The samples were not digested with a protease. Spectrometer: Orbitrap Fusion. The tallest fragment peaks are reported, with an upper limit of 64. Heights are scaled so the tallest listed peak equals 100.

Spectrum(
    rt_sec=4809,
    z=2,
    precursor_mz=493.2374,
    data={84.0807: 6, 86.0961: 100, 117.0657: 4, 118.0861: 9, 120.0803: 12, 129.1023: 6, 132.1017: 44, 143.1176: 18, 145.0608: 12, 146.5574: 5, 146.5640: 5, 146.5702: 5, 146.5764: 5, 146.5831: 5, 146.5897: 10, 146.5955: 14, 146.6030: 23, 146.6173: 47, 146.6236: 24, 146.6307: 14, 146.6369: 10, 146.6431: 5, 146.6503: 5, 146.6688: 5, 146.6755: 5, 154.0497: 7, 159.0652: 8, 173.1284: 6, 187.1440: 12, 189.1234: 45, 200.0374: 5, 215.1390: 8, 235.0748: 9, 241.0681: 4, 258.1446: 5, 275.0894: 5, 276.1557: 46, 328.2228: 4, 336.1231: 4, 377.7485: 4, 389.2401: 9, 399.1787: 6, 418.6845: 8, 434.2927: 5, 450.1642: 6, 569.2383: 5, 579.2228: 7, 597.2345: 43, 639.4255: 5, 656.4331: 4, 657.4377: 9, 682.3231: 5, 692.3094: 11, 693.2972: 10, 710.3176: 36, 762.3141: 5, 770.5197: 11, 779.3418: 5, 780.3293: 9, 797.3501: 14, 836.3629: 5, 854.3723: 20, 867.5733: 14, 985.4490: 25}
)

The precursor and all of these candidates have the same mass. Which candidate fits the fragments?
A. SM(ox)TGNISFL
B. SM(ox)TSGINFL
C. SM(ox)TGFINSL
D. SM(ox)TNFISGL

Option D.

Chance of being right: 99%
What each peak is:
immonium L/I: 86.0961
int SG-CO: 117.0657
immonium F: 120.0803
y1+: 132.1017
int SG: 145.0608
y2+: 189.1234
b2+: 235.0748
y3-H2O+: 258.1446
y3+: 276.1557
b3+: 336.1231
y4+: 389.2401
b4+: 450.1642
a5+: 569.2383
b5-H2O+: 579.2228
b5+: 597.2345
a6+: 682.3231
b6-H2O+: 692.3094
b6-NH3+: 693.2972
b6+: 710.3176
b7-H2O+: 779.3418
b7-NH3+: 780.3293
b7+: 797.3501
b8-H2O+: 836.3629
b8+: 854.3723